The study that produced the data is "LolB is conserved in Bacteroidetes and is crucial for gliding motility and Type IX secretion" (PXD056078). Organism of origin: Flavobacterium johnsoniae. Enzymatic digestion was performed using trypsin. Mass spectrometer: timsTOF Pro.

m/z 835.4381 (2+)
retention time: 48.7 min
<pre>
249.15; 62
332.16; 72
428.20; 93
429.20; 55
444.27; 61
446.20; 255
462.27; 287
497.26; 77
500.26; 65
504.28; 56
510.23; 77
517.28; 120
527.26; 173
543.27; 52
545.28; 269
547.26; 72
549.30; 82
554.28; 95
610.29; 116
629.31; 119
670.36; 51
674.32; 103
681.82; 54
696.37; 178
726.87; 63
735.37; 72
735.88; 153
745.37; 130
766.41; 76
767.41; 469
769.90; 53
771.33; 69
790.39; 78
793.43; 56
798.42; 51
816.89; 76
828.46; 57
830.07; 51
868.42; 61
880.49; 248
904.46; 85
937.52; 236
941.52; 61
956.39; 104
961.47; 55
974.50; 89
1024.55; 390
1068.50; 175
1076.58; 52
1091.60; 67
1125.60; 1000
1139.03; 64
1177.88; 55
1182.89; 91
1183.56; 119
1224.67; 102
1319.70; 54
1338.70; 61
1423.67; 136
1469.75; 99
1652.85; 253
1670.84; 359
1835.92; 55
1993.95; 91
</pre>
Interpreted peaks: y(4) = 462.27; y(5) = 549.30; y(6) = 696.37; y(7) = 767.41; y(8) = 880.49; y(9) = 937.52; y(10) = 1024.55; y(11) = 1125.60; y(12) = 1224.67; y(13) = 1338.70; y(14) = 1469.75; y(14)++ = 735.37; b(3) = 332.16; b(4) = 446.20; b(5) = 545.28; b(8) = 790.39; b(10) = 974.50; y(14)-NH3++ = 726.87; b(4)-H2O = 428.20; b(5)-H2O = 527.26; b(6)-NH3 = 629.31; a(5) = 517.28
Match: TVMNVTSGLAFSPFAK (confidence 0.99)
Modifications: none
Chemical formula: C76H120N18O22S
Calculated monoisotopic mass: 1668.8545 Da
Mass error: +4.3 ppm
Intensity explained: 55%
Bonds covered: 11 of 15
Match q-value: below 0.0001
Precursor neutral mass: 1668.862 Da